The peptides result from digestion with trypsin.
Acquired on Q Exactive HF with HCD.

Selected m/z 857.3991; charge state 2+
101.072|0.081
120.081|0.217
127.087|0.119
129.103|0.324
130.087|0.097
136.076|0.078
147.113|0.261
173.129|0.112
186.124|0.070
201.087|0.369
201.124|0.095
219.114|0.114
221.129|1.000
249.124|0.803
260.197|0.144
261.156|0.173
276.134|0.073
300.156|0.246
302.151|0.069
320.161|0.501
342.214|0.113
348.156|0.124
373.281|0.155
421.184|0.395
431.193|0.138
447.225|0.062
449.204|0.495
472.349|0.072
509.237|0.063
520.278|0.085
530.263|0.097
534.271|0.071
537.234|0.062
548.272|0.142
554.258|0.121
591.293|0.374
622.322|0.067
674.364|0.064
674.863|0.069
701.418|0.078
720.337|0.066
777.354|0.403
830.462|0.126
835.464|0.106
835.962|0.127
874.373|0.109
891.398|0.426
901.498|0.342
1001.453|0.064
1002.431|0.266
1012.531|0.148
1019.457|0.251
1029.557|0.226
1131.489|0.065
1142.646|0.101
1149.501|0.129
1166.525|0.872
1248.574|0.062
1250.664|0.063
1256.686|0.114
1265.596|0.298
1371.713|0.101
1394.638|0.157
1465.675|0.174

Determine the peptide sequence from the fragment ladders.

Precursor m/z = 857.3991, charge = 2+, neutral mass = 1712.784 Da.

y ladder, read from the C-terminal end, beginning with water plus a proton (19.018):
y1 147.113: +128.095 = K
y2 261.156: +114.043 = N
y3 421.184: +160.028 = C(+57.02)
y4 534.271: +113.087 = L/I
y5 591.293: +57.022 = G
y6 720.337: +129.044 = E
y7 777.354: +57.017 = G
y8 891.398: +114.044 = N
y9 1019.457: +128.059 = Q
y10 1166.525: +147.068 = F
y11 1265.596: +99.071 = V
y12 1394.638: +129.042 = E
y13 1465.675: +71.037 = A
End of the y ladder to MH+: 248.12 = perhaps F + T (order unknown)

The b series is read from the N-terminus and starts from a proton (1.007):
b2 249.124: +248.117 = perhaps F + T (order unknown)
b3 320.161: +71.037 = A
b4 449.204: +129.043 = E
b5 548.272: +99.068 = V

These steps get as far as <248.117>AEVFQNGEGLC[+57.0215]NK, leaving the gaps open. Mass does not tell L from I, so L stands for either.

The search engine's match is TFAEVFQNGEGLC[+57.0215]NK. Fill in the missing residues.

- TF: calculated 248.116, observed 248.117
Calculated mass 1712.783 Da; observed 1712.784 Da.

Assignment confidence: very strong
Fragment assignments: y1 at 147.113 | y2 at 261.156 | y3 at 421.184 | y4 at 534.271 | y5 at 591.293 | y6 at 720.337 | y7 at 777.354 | y8 at 891.398 | y9 at 1019.457 | y10 at 1166.525 | y11 at 1265.596 | y12 at 1394.638 | y13 at 1465.675 | b2 at 249.124 | b3 at 320.161 | b4 at 449.204 | b5 at 548.272 | y1-H2O at 129.103 | y1-NH3 at 130.087 | y8-NH3 at 874.373 | y9-H2O at 1001.453 | y9-NH3 at 1002.431 | y10-NH3 at 1149.501 | y11-NH3 at 1248.574 | b3-H2O at 302.151 | b4-H2O at 431.193 | b5-H2O at 530.263 | a2 at 221.129 | a5 at 520.278 | int AE at 201.087 | int FA at 219.114 | int FQ at 276.134 | int AEV at 300.156 | int FAE at 348.156 | int FAEV at 447.225 | imm Q at 101.072 | imm F at 120.081